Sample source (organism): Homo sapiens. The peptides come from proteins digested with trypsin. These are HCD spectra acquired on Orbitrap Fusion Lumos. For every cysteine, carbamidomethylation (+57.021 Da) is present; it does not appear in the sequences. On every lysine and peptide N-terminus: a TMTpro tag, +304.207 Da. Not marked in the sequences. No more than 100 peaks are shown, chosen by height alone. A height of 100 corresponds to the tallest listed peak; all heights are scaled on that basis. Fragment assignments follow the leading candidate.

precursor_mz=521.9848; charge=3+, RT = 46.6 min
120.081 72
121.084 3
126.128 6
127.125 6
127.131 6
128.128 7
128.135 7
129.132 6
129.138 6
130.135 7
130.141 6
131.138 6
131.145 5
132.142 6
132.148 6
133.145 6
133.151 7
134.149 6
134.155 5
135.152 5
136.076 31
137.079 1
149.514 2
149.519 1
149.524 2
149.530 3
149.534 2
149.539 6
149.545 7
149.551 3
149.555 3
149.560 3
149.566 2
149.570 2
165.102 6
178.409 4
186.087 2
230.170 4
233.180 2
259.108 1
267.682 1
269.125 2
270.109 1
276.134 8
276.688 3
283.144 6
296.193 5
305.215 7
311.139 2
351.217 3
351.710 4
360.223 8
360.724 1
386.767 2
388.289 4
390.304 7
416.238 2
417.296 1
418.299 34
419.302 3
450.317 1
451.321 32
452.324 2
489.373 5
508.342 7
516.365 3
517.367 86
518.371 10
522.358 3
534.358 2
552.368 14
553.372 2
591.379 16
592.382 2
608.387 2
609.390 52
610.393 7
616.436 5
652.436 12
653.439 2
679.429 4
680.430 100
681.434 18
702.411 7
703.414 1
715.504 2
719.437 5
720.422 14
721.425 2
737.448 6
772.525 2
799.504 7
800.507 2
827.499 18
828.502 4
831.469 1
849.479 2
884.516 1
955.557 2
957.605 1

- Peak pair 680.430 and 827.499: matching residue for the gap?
  The separation is 147.069, consistent with phenylalanine (F) at residue mass 147.068.

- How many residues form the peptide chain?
  Residue count: 8.

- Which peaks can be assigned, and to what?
  120.08: Imm-F | 121.08: Imm-F isotope | 126.13: reporter ion | 127.13: reporter ion | 127.13: reporter ion | 128.13: reporter ion | 128.14: reporter ion | 129.13: reporter ion | 129.14: reporter ion | 130.14: reporter ion | 130.14: reporter ion | 131.14: reporter ion | 131.15: reporter ion | 132.14: reporter ion | 132.15: reporter ion | 133.15: reporter ion | 133.15: reporter ion | 134.15: reporter ion | 134.16: reporter ion | 135.15: reporter ion | 136.08: Imm-Y | 137.08: Imm-Y isotope | 186.09: internal QG | 267.68: y2-H2O++ | 276.13: internal FQ | 276.69: y2++ | 283.14: internal YF-CO | 296.19: y3-H2O++ | 305.22: cleaved tag | 311.14: internal YF | 360.22: y4-H2O++ | 360.72: y4-H2O++ isotope | 390.30: a1 | 418.30: b1 | 419.30: b1 isotope | 451.32: y1 | 452.32: y1 isotope | 489.37: a2 | 517.37: b2 | 518.37: b2 isotope | 534.36: y2-H2O | 552.37: y2 | 553.37: y2 isotope | 591.38: y3-H2O | 592.38: y3-H2O isotope | 609.39: y3 | 610.39: y3 isotope | 652.44: a3 | 653.44: a3 isotope | 680.43: b3 | 681.43: b3 isotope | 719.44: y4-H2O | 720.42: y4-NH3 | 721.43: y4-NH3 isotope | 737.45: y4 | 799.50: a4 | 800.51: a4 isotope | 827.50: b4 | 828.50: b4 isotope | 884.52: y5 | 955.56: b5

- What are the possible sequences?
  LVYFQGTK
P(correct): 99%

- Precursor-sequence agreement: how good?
  Computed m/z 521.9845, giving +0.5 ppm error.

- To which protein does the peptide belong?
  Dipeptidyl peptidase 9 (DPP9, Q86TI2), residues 512 to 519.

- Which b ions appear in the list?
  b1, b2, b3, b4 and b5.